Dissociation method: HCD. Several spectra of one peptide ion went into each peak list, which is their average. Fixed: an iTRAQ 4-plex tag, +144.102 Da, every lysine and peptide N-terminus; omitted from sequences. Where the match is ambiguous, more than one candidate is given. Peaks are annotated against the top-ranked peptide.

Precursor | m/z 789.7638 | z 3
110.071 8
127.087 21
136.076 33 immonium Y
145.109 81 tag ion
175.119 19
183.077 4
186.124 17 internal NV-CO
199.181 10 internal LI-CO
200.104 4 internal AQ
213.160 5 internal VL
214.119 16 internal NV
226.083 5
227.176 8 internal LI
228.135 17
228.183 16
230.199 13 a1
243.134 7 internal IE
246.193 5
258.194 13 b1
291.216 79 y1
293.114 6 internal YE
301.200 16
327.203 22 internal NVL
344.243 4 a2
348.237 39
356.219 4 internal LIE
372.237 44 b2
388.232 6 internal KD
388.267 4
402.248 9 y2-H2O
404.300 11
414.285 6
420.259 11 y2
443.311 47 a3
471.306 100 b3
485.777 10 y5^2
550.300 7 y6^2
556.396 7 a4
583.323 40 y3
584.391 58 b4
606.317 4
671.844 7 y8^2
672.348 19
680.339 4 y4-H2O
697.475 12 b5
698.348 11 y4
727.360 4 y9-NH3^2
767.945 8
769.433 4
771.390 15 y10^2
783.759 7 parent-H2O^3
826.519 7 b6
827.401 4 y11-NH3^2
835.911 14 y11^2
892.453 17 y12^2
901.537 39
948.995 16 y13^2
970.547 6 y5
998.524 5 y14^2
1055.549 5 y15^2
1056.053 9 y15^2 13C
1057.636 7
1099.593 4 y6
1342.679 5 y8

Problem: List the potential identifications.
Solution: INVLIEAQNEEKDYEK
P(correct): 99%

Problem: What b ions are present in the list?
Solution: b1, b2, b3, b4, b5 and b6.

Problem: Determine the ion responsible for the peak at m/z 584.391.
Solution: The peak at m/z 584.391 is the ion b4, which here means the first 4 residues (INVL), charge 1+.

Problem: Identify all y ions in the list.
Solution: y1, y2, y3, y4, y5, y6, y8, y10, y11, y12, y13, y14 and y15.